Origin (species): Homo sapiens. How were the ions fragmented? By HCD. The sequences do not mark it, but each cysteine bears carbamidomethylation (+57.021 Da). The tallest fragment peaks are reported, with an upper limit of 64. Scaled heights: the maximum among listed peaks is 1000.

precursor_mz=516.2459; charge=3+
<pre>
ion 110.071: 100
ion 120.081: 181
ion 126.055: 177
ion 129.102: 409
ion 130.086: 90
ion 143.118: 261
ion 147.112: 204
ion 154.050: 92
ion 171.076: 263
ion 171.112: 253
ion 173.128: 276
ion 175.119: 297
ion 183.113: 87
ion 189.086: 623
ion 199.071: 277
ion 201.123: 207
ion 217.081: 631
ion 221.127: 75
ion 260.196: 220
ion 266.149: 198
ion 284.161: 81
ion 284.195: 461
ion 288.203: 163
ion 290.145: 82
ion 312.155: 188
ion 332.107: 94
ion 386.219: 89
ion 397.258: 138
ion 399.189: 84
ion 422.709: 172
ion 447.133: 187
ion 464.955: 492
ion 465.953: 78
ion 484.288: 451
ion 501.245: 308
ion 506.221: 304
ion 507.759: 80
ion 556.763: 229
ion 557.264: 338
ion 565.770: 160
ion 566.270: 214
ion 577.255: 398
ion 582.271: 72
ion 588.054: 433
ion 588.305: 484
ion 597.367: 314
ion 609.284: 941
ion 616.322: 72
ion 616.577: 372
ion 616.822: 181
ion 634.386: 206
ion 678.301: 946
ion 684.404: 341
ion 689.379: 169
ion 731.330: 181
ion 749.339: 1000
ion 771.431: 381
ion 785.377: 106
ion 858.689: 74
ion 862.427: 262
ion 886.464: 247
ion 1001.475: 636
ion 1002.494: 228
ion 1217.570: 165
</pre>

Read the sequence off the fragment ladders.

At charge 3+, a precursor m/z of 516.2459 gives a neutral mass of 1545.716 Da.

For the y series, read from the C-terminus and start from water plus a proton (19.018):
y1 147.112: +128.094 = K
y2 260.196: +113.084 = L/I
y3 397.258: +137.062 = H
y4 484.288: +87.030 = S
y5 597.367: +113.079 = L/I
y6 684.404: +87.037 = S
y7 771.431: +87.027 = S
y8 886.464: +115.033 = D
y9 1001.475: +115.011 = D
Remaining mass between the last y ion and MH+: 545.25 = a gap, left open

These singly charged ions give only part of the sequence: <545.25>DDSSLSHLK. Each L may be isoleucine.

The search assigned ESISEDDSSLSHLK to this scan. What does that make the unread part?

The gap of 545.25 is ESISE, calculated 545.233.
The peptide's calculated mass is 1545.716 Da.

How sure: very high, 99%
Matched peaks: 110.071 is Imm-H, 129.102 is y1-18, 130.086 is y1-17, 147.112 is y1, 173.128 is int SI-28, 183.113 is int SI-18, 189.086 is a2, 199.071 is b2-18, 201.123 is int SI, 217.081 is b2, 260.196 is y2, 312.155 is b3-18, 332.107 is int SED, 386.219 is y7(2+), 397.258 is y3, 399.189 is b4-18, 447.133 is int SEDD, 484.288 is y4, 501.245 is y9(2+), 556.763 is y10-18(2+), 557.264 is y10-17(2+), 565.770 is y10(2+), 566.270 is y10(2+) iso1, 597.367 is y5, 609.284 is y11(2+), 684.404 is y6, 771.431 is y7, 886.464 is y8, 1001.475 is y9, 1217.570 is y11